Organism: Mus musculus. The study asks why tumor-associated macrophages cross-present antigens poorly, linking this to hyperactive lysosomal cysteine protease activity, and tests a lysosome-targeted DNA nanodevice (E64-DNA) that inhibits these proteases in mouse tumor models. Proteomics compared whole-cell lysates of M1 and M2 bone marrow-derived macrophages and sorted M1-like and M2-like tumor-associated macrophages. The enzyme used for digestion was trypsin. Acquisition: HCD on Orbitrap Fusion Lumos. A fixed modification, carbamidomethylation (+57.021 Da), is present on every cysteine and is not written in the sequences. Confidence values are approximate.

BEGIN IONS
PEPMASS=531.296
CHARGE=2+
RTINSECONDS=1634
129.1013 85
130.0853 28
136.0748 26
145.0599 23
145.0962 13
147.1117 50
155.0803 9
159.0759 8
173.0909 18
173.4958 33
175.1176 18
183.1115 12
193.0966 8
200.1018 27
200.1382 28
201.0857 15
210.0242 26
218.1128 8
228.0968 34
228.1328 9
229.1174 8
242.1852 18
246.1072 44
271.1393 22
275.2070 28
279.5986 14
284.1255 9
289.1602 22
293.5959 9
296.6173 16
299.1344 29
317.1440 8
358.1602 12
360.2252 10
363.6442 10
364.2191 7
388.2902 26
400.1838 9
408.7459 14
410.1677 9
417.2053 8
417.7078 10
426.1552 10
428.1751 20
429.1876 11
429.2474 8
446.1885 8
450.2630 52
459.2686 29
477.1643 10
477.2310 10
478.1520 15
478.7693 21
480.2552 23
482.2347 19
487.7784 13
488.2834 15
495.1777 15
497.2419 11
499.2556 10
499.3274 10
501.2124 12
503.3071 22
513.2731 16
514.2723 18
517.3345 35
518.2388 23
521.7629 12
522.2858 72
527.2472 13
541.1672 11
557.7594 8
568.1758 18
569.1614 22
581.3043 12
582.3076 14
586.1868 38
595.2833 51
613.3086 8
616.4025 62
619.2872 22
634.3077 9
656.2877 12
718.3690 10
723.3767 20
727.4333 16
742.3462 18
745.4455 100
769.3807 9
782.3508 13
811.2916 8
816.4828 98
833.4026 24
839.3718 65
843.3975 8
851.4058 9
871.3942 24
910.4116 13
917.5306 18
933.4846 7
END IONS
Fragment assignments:
y(1)-H2O 129.1013
y(1)-NH3 130.0853
b(2) 145.0599
int TA-CO 145.0962
y(1) 147.1117
int TA-H2O 155.0803
int GT 159.0759
int TA 173.0909
int AE 201.0857
a(3) 218.1128
b(3)-H2O 228.0968
int EV 229.1174
int LK 242.1852
b(3) 246.1072
y(2) 275.2070
b(4)-H2O 299.1344
b(4) 317.1440
int EVE 358.1602
y(6)-H2O 2+ 364.2191
y(3) 388.2902
y(7) 2+ 408.7459
b(5)-H2O 428.1751
b(5) 446.1885
y(8)-H2O 2+ 450.2630
y(8) 2+ 459.2686
y(9)-H2O 2+ 478.7693
y(9) 2+ 487.7784
y(9) 2+ M+1 488.2834
y(4)-H2O 499.3274
y(4) 517.3345
p-H2O 2+ 522.2858
b(6)-H2O 527.2472
y(5) 616.4025
b(7)-H2O 656.2877
y(6)-H2O 727.4333
y(6) 745.4455
b(8)-H2O 769.3807
y(7) 816.4828
y(8) 917.5306
Plausible peptides:
#1 SGTAEVELKK [firm]
Modified residues: none
Elemental formula: C45H80N12O17
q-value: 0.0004
Source protein: Pyruvate kinase PKM (Pkm, P52480)
Residues: 127-136
Protein's organism: Mus musculus
Observed mass: 1060.577 Da
Order not fixed by the main ion series: none